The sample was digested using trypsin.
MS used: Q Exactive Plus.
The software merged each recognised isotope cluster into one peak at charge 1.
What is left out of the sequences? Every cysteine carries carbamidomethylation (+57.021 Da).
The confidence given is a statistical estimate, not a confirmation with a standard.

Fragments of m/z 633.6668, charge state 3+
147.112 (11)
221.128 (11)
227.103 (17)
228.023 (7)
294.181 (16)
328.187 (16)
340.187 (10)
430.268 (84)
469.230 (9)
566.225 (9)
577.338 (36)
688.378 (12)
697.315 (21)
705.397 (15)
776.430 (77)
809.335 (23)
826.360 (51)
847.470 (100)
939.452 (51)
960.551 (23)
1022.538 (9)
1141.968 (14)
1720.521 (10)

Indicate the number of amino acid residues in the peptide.
17 residues in total.

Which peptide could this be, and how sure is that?
#1 ENNPELEILAAQFPSVK | 0.99

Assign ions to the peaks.
147.11 y1 +K
430.27 y4 +PSV
577.34 y5 +F
705.40 y6 +Q
776.43 y7 +A
847.47 y8 +A
960.55 y9 +L
697.32 b6
826.36 b7 +E
939.45 b8 +I
688.38 y6-NH3
566.23 b5-H2O
809.34 b7-NH3
227.10 int(PE)
340.19 int(PEL)
469.23 int(PELE)

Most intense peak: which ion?
Peak m/z 847.470 -> y8: the last 8 residues (AAQFPSVK), charge 1+.

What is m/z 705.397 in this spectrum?
m/z 705.397 is y6: the last 6 residues (QFPSVK), charge 1+.

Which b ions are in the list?
b6, b7 and b8.